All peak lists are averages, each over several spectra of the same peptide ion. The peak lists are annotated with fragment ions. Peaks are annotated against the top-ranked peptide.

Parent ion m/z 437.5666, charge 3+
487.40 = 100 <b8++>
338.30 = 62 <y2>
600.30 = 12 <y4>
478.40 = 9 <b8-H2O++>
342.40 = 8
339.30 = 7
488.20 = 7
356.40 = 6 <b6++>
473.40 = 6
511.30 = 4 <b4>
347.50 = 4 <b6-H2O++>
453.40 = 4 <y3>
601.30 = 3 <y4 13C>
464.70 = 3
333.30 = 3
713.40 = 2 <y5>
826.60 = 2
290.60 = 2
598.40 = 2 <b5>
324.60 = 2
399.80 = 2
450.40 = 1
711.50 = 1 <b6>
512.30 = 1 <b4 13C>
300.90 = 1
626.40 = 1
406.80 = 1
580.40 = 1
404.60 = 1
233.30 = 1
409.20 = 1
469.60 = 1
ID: RKPESIFDYR - 99%
Elemental formula: C59H91N17O17
Share of listed intensity explained: 80%
Cleavages seen: 5 of 9
Protein match: Thymidylate synthase (thyA, P0A884)
Protein positions: 234-243
Organism: Escherichia coli

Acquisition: The sample under study is from Escherichia coli. The method of fragmentation was CID. The fragment scans are low resolution (about ±0.5 m/z).